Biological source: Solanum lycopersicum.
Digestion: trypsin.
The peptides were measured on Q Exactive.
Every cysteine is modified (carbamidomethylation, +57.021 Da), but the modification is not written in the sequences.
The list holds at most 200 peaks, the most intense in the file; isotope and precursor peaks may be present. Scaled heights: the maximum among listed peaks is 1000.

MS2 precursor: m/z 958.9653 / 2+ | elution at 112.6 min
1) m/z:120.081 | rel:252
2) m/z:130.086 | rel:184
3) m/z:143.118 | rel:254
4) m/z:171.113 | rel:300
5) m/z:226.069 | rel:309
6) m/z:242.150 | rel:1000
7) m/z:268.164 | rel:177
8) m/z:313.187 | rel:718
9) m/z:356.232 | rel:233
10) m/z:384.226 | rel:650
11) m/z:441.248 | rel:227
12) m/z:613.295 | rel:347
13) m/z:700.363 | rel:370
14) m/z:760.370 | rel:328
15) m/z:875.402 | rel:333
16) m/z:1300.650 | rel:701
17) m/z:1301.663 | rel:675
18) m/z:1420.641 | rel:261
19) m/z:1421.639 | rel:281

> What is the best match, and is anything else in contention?
GLAAAIEDTSIDFGDFFK
Est. probability: 99%
Other candidates: none in contention

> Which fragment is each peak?
m/z 120.081: imm. F
m/z 130.086: y1-NH3
m/z 143.118: a2
m/z 171.113: b2
m/z 242.150: b3
m/z 313.187: b4
m/z 356.232: a5
m/z 384.226: b5
m/z 441.248: y3
m/z 613.295: y5
m/z 760.370: y6
m/z 875.402: y7
m/z 1420.641: y12
m/z 1421.639: y12 isotope